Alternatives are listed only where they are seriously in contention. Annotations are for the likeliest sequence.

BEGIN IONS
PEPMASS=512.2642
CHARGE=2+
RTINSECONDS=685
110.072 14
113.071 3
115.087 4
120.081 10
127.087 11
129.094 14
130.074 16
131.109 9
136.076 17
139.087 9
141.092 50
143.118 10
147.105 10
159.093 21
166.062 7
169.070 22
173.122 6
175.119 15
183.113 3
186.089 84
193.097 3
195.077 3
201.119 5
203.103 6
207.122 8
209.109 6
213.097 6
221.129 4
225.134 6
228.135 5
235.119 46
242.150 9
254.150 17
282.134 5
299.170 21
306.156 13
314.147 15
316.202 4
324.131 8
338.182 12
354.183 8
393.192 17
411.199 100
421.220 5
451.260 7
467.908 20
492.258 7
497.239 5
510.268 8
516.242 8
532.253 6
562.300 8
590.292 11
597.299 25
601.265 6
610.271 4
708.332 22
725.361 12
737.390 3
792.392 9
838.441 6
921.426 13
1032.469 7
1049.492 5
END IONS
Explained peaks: {"y4": 411.20, "b2": 186.09, "y6": 597.30, "y7-NH3": 708.33, "b3": 299.17, "y4-H2O": 393.19, "y3": 314.15, "imm. H": 110.07, "int PHA": 306.16, "y7": 725.36, "y5": 510.27, "y5-H2O": 492.26, "y8": 838.44, "b5-NH3": 497.24, "int SVPH": 421.22}
Best hit: ANLQSVPHAS
Certainty: near certain, 99%
PTMs: none
Monoisotopic mass: 1022.5145 Da
Mass error: -0.6 ppm
Explained intensity: 41%
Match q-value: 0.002
Taxon: Homo sapiens
Observed mass: 1022.514 Da
Residues whose order the peaks leave open: A1-N2, H8-S10

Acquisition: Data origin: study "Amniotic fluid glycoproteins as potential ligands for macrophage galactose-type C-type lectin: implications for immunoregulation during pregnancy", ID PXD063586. The sample under study is from Homo sapiens. Protein digestion was performed with trypsin. What were the spectra measured on? Orbitrap Exploris 480.